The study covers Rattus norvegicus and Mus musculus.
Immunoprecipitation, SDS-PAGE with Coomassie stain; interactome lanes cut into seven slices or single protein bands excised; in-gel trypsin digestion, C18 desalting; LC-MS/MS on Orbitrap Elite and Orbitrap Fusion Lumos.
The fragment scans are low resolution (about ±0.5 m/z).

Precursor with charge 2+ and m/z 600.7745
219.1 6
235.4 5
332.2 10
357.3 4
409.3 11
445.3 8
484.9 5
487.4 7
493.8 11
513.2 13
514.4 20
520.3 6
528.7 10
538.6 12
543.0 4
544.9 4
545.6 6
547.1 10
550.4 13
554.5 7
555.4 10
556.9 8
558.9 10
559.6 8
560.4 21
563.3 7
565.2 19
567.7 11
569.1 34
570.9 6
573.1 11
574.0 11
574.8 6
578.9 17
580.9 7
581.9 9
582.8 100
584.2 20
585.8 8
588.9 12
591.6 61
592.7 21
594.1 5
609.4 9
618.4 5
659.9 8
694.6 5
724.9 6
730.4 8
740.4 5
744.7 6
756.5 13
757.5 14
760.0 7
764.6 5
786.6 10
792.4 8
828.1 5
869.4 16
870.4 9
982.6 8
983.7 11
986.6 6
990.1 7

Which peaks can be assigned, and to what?
409.3 y3 +M[Oxidation]SR; 538.6 y4 +E; 609.4 y5 +A; 756.5 y6 +M[Oxidation]; 869.4 y7 +L; 982.6 y8 +L; 219.1 b2 +M[Oxidation]A; 332.2 b3 +L; 445.3 b4 +L; 792.4 b7 +M[Oxidation]AE; 764.6 a7; 591.6 precursor-H2O^2; 870.4 y7 iso1

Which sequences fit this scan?
M[Oxidation]ALLM[Oxidation]AEM[Oxidation]SR 99%

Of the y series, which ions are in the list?
y3, y4, y5, y6, y7 and y8.

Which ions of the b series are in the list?
b2, b3, b4 and b7.